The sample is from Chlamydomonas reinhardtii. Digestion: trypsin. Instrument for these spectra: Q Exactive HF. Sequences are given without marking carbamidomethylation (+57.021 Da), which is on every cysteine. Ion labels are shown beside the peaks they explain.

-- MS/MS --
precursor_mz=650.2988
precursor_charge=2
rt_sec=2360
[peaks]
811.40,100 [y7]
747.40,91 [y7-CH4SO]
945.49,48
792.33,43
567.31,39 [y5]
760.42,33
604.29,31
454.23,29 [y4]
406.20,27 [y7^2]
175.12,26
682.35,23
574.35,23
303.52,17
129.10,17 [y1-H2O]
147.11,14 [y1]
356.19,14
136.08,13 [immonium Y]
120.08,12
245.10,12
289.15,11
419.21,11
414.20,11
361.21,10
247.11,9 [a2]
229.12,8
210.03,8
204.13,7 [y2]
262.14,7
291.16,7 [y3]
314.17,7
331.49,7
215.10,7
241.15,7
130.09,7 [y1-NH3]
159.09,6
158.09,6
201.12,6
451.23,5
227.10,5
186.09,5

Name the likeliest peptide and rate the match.
[Gln->pyro-Glu]-QYVDPM[Oxidation]IYSGK [99%]

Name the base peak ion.
The peak at m/z 811.40 comes from y7, that is, the last 7 residues (PMIYSGK), charge 1+.